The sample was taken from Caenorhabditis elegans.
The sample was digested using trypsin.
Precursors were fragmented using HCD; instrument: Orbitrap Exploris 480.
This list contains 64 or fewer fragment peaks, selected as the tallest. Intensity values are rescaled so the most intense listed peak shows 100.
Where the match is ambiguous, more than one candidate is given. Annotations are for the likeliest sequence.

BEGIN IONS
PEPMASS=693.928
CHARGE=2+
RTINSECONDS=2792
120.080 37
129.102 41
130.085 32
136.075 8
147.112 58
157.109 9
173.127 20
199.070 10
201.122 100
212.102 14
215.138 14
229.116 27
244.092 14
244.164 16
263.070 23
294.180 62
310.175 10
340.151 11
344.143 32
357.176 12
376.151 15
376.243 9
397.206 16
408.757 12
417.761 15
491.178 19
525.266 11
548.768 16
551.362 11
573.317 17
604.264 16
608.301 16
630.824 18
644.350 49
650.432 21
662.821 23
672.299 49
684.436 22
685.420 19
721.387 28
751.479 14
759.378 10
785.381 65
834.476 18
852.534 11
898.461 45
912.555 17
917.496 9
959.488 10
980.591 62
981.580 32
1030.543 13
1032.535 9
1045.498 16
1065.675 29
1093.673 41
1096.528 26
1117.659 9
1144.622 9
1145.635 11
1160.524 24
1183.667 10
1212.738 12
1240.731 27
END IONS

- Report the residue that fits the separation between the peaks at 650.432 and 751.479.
  Peak-to-peak difference 101.047; matches threonine (T), residue mass 101.048.

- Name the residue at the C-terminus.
  Residue: lysine (K).

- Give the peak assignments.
  Imm-F 120.080; y1-H2O+ 129.102; y1-NH3+ 130.085; y1+ 147.112; y2+ 294.180; b7++ 376.243; b8-H2O++ 417.761; b5+ 551.362; b6+ 650.432; p-NH3++ 685.420; b7+ 751.479; b8+ 852.534; b9+ 980.591; a10+ 1065.675; b10+ 1093.673; y10+ 1117.659; y11-H2O+ 1212.738; b11+ 1240.731

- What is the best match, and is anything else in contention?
  RLPALVTTQIFK 0.99